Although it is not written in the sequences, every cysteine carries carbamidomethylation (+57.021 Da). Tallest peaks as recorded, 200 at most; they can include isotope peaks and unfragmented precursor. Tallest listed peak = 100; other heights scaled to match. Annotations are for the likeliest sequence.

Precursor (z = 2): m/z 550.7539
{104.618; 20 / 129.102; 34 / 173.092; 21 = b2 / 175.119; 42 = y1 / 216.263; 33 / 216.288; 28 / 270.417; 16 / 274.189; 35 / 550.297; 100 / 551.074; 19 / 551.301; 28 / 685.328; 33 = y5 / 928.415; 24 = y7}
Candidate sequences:
- ATNEESFFR | 90%
Formula: C48H69N13O17 | Theoretical neutral mass: 1099.4934 Da | Cleavages seen: 3 of 8 | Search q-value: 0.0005 | Taxon: Anncaliia algerae | Precursor neutral mass: 1099.493 Da | Order not shown by the fragments: A1-T2, N3-E4, E5-F8

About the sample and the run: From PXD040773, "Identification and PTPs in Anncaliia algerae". The sample material stems from Anncaliia algerae. Experimental condition: material: purified polar tubes from germinated spores; extract: sequential extract: 2.5% SDS, then 2.5% SDS with 100 mM DTT. Enzyme used for proteolysis: trypsin. Data were collected with HCD fragmentation on Q Exactive HF.